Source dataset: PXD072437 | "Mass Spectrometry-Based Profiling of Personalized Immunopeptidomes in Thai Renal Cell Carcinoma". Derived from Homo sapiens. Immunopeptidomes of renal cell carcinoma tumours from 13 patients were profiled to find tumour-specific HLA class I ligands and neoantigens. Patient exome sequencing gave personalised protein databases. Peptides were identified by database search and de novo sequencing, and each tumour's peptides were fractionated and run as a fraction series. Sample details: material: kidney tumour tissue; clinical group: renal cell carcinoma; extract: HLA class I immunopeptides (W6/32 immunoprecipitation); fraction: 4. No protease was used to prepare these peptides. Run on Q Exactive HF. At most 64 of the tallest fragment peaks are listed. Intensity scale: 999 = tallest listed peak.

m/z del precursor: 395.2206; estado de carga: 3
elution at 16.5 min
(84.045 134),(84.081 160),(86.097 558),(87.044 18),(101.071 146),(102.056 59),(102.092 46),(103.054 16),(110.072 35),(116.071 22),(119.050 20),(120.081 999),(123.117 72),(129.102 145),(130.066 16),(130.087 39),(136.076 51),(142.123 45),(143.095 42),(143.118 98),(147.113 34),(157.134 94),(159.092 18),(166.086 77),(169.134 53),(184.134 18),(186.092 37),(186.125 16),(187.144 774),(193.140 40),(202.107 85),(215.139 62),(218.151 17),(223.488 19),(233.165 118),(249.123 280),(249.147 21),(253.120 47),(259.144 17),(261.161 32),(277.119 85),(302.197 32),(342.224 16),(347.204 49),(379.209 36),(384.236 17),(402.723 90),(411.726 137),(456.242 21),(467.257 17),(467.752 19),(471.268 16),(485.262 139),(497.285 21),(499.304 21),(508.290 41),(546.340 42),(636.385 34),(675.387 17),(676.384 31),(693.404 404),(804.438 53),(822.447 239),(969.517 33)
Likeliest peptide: TLFEGKRVSF (confident, 99%)
PTMs: none
Calculated monoisotopic mass: 1182.6397 Da
Mass error: +0.2 ppm
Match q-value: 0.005
Protein match: Queuosine 5'-phosphate N-glycosylase/hydrolase (QNG1, Q5T6V5)
Location: 196-205
Species: Homo sapiens
Neutral mass: 1182.640 Da
Order taken from the database: T1-L2, R7-V8
Peak identities: y1 at 166.086, y2 at 253.120, y4 at 508.290, y5 at 636.385, y6 at 693.404, y6^2 at 347.204, y7 at 822.447, y7^2 at 411.726, y8 at 969.517, y8^2 at 485.262, b2 at 215.139, y6-18 at 675.387, y6-17 at 676.384, y7-18 at 804.438, y7-18^2 at 402.723, a2 at 187.144, internal GK at 186.125, internal LF-28 at 233.165, internal FE-28 at 249.123, internal LF at 261.161, internal FE at 277.119, internal GKR at 342.224, internal EGKR at 471.268, Imm-E-18 at 84.045, Imm-K-17 at 84.081, Imm-L/I at 86.097, Imm-E at 102.056, Imm-F at 120.081